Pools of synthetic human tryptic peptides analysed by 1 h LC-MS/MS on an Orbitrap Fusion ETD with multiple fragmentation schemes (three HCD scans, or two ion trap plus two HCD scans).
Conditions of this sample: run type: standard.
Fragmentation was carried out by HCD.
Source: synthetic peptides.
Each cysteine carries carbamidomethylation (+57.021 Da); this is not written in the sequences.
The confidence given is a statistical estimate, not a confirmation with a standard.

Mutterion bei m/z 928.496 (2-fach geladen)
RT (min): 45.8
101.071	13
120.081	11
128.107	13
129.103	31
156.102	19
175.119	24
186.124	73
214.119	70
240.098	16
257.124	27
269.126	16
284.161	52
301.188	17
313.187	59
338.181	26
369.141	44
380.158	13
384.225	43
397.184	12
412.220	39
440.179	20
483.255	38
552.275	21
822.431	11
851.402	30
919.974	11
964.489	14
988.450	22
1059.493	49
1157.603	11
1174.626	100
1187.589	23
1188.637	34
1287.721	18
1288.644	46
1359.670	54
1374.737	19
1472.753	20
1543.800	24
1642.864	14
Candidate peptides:
1) NVVALATKACTFLEYR	very likely, 90%
Calculated mass: 1854.9662 Da
Share of listed intensity explained: 49%
Bond coverage: 10 of 15
Measured neutral mass: 1854.977 Da
Order not fixed by the main ion series: N1-V2, C10-E14
Ion assignments:
101.071	13 [n/a]
120.081	11 [F immonium]
128.107	13 [n/a]
129.103	31 [n/a]
156.102	19 [n/a]
175.119	24 [y1]
186.124	73 [a2]
214.119	70 [b2]
240.098	16 [n/a]
257.124	27 [n/a]
269.126	16 [n/a]
284.161	52 [n/a]
301.188	17 [int ATK]
313.187	59 [b3]
338.181	26 [y2]
369.141	44 [n/a]
380.158	13 [n/a]
384.225	43 [b4]
397.184	12 [n/a]
412.220	39 [n/a]
440.179	20 [n/a]
483.255	38 [n/a]
552.275	21 [n/a]
822.431	11 [n/a]
851.402	30 [n/a]
919.974	11 [parent-NH3²⁺]
964.489	14 [n/a]
988.450	22 [y7]
1059.493	49 [y8]
1157.603	11 [n/a]
1174.626	100 [n/a]
1187.589	23 [y9]
1188.637	34 [n/a]
1287.721	18 [n/a]
1288.644	46 [y10]
1359.670	54 [y11]
1374.737	19 [n/a]
1472.753	20 [y12]
1543.800	24 [y13]
1642.864	14 [y14]